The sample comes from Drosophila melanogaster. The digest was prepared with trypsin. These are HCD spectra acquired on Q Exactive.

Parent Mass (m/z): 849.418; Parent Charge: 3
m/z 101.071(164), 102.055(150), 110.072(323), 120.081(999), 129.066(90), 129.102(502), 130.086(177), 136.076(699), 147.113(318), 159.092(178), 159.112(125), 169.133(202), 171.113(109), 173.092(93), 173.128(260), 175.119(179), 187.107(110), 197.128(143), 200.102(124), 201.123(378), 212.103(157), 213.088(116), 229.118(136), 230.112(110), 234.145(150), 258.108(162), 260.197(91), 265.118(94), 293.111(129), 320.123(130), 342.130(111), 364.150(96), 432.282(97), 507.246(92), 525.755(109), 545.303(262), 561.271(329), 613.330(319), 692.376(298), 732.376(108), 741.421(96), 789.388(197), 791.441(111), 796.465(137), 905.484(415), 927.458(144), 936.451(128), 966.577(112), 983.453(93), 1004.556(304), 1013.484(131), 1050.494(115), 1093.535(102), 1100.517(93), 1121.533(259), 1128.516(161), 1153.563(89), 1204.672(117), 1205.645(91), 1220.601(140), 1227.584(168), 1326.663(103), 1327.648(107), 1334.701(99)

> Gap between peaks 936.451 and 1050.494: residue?
A residue mass of 114.043, that of asparagine (N), matches the observed gap of 114.043.

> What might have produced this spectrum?
DRLEAFGFNAVVVDGHDVEELSK [0.99]

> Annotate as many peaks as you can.
y1 at 147.11 | y2 at 234.15 | y9 at 1013.48 | y9++ at 507.25 | y10 at 1128.52 | y11 at 1227.58 | y12 at 1326.66 | b6 at 732.38 | b7 at 789.39 | b8 at 936.45 | b9 at 1050.49 | b9++ at 525.76 | b10 at 1121.53 | b10++ at 561.27 | b11 at 1220.60 | b20++ at 1100.52 | y1-H2O at 129.10 | y1-NH3 at 130.09 | a10 at 1093.54 | Imm-E at 102.06 | Imm-H at 110.07 | Imm-F at 120.08

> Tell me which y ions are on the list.
y1, y2, y9, y10, y11 and y12.